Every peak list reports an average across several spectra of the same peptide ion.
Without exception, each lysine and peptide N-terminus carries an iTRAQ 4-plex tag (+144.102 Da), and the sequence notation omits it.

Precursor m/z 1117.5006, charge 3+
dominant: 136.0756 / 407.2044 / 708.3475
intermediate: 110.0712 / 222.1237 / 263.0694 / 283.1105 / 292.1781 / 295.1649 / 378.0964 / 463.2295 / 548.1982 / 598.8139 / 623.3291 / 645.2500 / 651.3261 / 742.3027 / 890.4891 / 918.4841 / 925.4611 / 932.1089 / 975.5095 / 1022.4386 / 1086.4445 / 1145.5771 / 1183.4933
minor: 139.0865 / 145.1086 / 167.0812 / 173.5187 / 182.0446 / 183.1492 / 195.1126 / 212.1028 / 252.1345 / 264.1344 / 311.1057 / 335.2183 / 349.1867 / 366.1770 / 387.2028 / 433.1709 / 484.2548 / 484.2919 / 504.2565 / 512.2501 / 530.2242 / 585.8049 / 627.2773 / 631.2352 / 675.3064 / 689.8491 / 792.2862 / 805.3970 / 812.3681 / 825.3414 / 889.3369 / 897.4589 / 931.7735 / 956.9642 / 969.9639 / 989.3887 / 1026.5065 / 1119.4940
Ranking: {"FDPFGPIGTS[Phospho]PPGPNPDHLPPPGYDDM[Oxidation]YL": "75%", "FDPFGPIGT[Phospho]SPPGPNPDHLPPPGYDDM[Oxidation]YL": "10%"}
Too few site-determining ions to place the modification firmly.
Ions assigned, assuming the first: 110.0712 (Imm-H); 136.0756 (Imm-Y); 145.1086 (tag ion); 195.1126 (int PP); 212.1028 (int PN); 252.1345 (int PPG); 263.0694 (int DM[Oxidation]); 283.1105 (int M[Oxidation]Y-CO); 292.1781 (b1); 295.1649 (y2); 311.1057 (int M[Oxidation]Y); 349.1867 (int PPGP); 366.1770 (int DHL); 378.0964 (int DDM[Oxidation]); 407.2044 (b2); 433.1709 (int PGYD); 463.2295 (int PDHL); 504.2565 (b3); 512.2501 (int PPPGY); 530.2242 (int PPGYD); 548.1982 (int PGYDD); 623.3291 (a4); 627.2773 (int PPPGYD); 645.2500 (int PPGYDD); 651.3261 (b4); 708.3475 (b5); 805.3970 (b6); 890.4891 (a7); 918.4841 (b7); 975.5095 (b8); 989.3887 (y8); 1022.4386 (y9-CH4SO); 1086.4445 (y9); 1119.4940 (y10-CH4SO); 1145.5771 (b10-H3PO4); 1183.4933 (y10)

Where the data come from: This one is from Plasmodium falciparum. The data were collected using HCD fragmentation.